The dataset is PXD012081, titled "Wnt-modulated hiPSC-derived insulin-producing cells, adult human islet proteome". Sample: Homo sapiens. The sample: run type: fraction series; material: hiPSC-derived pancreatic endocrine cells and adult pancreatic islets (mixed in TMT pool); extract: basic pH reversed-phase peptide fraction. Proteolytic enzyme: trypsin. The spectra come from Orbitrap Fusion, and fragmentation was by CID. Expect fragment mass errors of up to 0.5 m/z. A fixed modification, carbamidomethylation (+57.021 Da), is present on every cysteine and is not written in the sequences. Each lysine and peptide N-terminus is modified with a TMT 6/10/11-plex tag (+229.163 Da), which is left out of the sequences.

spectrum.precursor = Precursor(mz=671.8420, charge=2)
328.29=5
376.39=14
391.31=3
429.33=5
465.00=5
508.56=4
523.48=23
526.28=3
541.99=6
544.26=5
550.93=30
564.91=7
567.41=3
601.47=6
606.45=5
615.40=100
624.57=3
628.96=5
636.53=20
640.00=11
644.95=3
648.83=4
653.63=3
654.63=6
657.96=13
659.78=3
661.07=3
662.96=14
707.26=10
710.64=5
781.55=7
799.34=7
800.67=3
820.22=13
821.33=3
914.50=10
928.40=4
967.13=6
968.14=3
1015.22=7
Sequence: QEGM(+15.99)EM(+15.99)K (tentative, 55%); else none of these (tentative, 45%)
Labelled peaks:
523.48,y2
662.96,precursor-H2O^2+
376.39,y1
820.22,b5
799.34,y4
544.26,b3
526.28,b3-H2O
821.33,b5 isotope